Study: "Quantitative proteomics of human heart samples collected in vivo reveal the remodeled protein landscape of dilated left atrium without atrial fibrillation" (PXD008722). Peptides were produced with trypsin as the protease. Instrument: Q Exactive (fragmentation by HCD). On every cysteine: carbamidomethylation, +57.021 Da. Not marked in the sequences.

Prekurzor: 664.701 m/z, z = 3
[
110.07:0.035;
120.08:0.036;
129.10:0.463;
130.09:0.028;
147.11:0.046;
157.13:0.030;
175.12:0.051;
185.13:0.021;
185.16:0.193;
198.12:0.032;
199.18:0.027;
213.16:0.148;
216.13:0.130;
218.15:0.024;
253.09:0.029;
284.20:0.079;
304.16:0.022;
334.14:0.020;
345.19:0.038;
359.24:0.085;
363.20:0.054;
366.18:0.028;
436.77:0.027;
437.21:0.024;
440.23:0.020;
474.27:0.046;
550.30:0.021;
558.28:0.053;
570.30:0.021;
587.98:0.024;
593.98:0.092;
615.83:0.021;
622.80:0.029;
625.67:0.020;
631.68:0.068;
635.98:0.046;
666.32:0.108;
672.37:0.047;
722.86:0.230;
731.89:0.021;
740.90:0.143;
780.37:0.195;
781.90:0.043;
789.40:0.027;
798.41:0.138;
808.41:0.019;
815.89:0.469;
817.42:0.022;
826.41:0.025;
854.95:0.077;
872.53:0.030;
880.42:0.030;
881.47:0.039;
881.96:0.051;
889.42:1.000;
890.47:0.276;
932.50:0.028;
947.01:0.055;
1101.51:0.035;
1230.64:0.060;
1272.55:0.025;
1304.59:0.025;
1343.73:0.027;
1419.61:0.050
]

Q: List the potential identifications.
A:
#1 VLAIDHLNEDQLREKAK 0.99

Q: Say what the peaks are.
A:
mz,ion
147.11,y1+
218.15,y2+
872.53,y7+
436.77,y7++
1230.64,y10+
615.83,y10++
1343.73,y11+
672.37,y11++
740.90,y12++
798.41,y13++
854.95,y14++
570.30,y14+++
890.47,y15++
593.98,y15+++
947.01,y16++
631.68,y16+++
213.16,b2+
284.20,b3+
129.10,y1-H2O+
130.09,y1-NH3+
731.89,y12-H2O++
789.40,y13-H2O++
881.47,y15-H2O++
881.96,y15-NH3++
185.16,a2+
366.18,internal IDH
437.21,internal AIDH
110.07,immonium H